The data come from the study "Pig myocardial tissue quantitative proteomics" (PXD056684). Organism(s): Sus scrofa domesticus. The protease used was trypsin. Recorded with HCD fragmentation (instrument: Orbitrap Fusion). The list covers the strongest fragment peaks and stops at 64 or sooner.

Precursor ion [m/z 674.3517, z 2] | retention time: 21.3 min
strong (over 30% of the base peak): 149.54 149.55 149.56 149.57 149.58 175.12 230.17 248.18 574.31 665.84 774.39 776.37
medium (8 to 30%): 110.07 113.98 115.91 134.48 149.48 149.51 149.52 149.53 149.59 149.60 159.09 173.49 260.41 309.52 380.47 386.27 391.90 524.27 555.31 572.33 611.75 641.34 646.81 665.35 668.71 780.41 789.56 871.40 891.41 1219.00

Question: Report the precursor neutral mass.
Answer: 1346.689 Da, where the mass equals 2 times (m/z − 1.00728).

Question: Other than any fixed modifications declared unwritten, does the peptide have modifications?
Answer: Yes. Reportable: a TMT 6/10/11-plex tag on the N-terminus.

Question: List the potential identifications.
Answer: [+229.1629]-RADSDNWVR [98%]

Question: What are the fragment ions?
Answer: 175.12 [y1], 574.31 [y4], 776.37 [y6], 386.27 [b1], 572.33 [b3], 774.39 [b5], 555.31 [b3-NH3], 871.40 [b6-NH3], 665.35 [p-H2O^2], 665.84 [p-NH3^2], 159.09 [W immonium], 230.17 [whole tag]

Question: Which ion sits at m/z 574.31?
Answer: m/z 574.31 is assigned as y4, that is, the last 4 residues (NWVR), charge 1+.

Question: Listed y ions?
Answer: y1, y4 and y6.

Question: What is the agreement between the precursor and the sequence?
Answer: Expected m/z 674.3520; deviation -0.4 ppm.

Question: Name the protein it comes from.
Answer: Titin (A0A480SN35), residues 14404 to 14412; it is shared, with other genes numbering 19.